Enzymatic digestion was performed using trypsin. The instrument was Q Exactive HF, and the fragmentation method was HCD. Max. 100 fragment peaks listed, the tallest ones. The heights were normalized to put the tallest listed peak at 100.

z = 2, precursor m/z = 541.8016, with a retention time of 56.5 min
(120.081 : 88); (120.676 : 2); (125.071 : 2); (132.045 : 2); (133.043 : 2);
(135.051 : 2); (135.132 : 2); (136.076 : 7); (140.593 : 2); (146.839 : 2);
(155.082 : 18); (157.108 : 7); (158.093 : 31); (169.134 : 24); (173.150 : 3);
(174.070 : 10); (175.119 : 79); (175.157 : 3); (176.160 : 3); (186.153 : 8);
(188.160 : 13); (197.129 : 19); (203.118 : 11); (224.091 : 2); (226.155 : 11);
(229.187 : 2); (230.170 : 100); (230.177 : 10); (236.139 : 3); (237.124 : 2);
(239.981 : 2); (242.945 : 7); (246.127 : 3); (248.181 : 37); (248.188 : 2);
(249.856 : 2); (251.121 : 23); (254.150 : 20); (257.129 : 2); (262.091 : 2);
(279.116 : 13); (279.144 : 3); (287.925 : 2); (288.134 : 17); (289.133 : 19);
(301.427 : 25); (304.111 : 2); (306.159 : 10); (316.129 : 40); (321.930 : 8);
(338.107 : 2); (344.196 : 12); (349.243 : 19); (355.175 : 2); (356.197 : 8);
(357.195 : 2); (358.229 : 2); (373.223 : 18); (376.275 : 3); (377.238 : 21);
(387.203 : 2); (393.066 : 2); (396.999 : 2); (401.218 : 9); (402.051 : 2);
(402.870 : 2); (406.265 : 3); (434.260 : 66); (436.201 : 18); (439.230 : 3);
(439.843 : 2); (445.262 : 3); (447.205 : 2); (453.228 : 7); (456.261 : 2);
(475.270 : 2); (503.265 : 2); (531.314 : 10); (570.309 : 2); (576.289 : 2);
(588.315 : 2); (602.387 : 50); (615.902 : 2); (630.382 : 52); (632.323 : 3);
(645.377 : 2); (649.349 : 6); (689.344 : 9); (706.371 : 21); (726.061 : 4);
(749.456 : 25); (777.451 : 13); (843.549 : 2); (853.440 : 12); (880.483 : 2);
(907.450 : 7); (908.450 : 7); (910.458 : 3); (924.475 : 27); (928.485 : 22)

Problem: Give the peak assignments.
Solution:
  120.081 imm F
  157.108 y1-H2O
  158.093 y1-NH3
  175.119 y1
  230.170 whole tag
  254.150 GPV internal
  289.133 y2-NH3
  306.159 y2
  344.196 PVF internal
  349.243 a1
  377.238 b1
  401.218 GPVF internal
  406.265 a2
  434.260 b2
  436.201 y3-NH3
  453.228 y3
  531.314 b3
  602.387 a4
  630.382 b4
  632.323 y5-NH3
  649.349 y5
  689.344 y6-NH3
  706.371 y6
  749.456 a5
  777.451 b5

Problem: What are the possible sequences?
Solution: (tmt)-FGPVFMR
Match probability: 90%
Lower-ranked matches: none found